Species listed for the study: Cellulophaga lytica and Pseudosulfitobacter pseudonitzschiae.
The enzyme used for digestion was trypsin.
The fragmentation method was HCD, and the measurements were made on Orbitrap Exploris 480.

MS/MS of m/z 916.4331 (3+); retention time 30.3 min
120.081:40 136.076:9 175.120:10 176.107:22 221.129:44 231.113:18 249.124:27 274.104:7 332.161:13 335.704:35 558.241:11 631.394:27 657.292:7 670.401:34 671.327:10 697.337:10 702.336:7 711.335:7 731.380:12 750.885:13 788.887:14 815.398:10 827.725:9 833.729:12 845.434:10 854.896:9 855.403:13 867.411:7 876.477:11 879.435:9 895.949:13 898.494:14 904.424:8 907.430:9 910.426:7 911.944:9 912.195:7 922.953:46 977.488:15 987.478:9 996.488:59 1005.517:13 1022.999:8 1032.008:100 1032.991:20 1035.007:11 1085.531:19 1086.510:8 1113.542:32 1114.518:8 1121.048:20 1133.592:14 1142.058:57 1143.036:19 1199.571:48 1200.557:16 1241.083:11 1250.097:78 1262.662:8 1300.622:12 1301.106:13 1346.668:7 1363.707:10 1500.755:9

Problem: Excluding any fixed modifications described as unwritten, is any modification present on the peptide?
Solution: None.

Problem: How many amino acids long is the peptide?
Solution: Number of residues: 23.

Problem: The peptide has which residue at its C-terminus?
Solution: Arginine, R.

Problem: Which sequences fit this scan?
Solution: FTTDGYAFSQEHTEKENMPVFIR, probability 0.99

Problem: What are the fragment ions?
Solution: 175.12 is y1; 631.39 is y5; 876.48 is y7; 1005.52 is y8; 1262.66 is y10; 1363.71 is y11; 1500.76 is y12; 750.89 is y12^2; 815.40 is y13^2; 879.44 is y14^2; 922.95 is y15^2; 996.49 is y16^2; 1032.01 is y17^2; 1113.54 is y18^2; 1142.06 is y19^2; 1199.57 is y20^2; 1250.10 is y21^2; 833.73 is y21^3; 1300.62 is y22^2; 867.41 is y22^3; 249.12 is b2; 1346.67 is y11-17; 987.48 is y16-18^2; 1023.00 is y17-18^2; 1241.08 is y21-18^2; 231.11 is b2-18; 332.16 is b3-18; 221.13 is a2; 910.43 is parent-18^3; 274.10 is internal TDG; 120.08 is imm(F); 136.08 is imm(Y)